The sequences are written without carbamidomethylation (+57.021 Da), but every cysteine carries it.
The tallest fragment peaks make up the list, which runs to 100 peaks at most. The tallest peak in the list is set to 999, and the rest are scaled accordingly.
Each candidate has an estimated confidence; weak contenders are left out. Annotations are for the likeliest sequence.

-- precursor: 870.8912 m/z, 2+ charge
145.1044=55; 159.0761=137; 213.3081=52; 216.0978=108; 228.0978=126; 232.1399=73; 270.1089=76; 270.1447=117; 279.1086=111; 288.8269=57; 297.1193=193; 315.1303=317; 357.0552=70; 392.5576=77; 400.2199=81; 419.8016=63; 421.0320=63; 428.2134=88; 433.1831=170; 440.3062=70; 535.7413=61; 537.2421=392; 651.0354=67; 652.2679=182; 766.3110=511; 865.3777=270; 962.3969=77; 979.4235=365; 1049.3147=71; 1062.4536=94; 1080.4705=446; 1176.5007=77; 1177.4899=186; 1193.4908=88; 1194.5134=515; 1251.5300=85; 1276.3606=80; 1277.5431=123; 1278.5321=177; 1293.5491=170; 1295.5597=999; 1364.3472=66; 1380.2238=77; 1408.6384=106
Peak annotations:
232.1399: y2 +GR
537.2421: y4 +SW(+31.99)
652.2679: y5 +D
766.3110: y6 +N
865.3777: y7 +V
979.4235: y8 +N
1080.4705: y9 +T
1194.5134: y10 +N
1295.5597: y11 +T
1408.6384: y12 +I
159.0761: b2 +GT
433.1831: y3-NH3
962.3969: y8-NH3
1062.4536: y9-H2O
1176.5007: y10-H2O
1177.4899: y10-NH3
1277.5431: y11-H2O
1278.5321: y11-NH3
228.0978: b3-H2O
315.1303: b4-H2O
428.2134: b5-H2O
216.0978: int TN
Leading candidate: GTSSITNTNVNDSW(+31.99)GR
Probability: 90%
Modifications: dioxidation on W14 | Theoretical neutral mass: 1739.7711 Da | Share of listed intensity explained: 75% | Residues the ladder does not order: G1-T2, S13-W14, G15-R16

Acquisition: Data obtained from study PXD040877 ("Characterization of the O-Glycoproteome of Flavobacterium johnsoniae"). The sample was obtained from Flavobacterium johnsoniae UW101. Experimental condition: strain: UW101; extract: SDS-PAGE gel bands, trypsin digest. Proteins were proteolysed with trypsin. Instrument used: Orbitrap Fusion Lumos.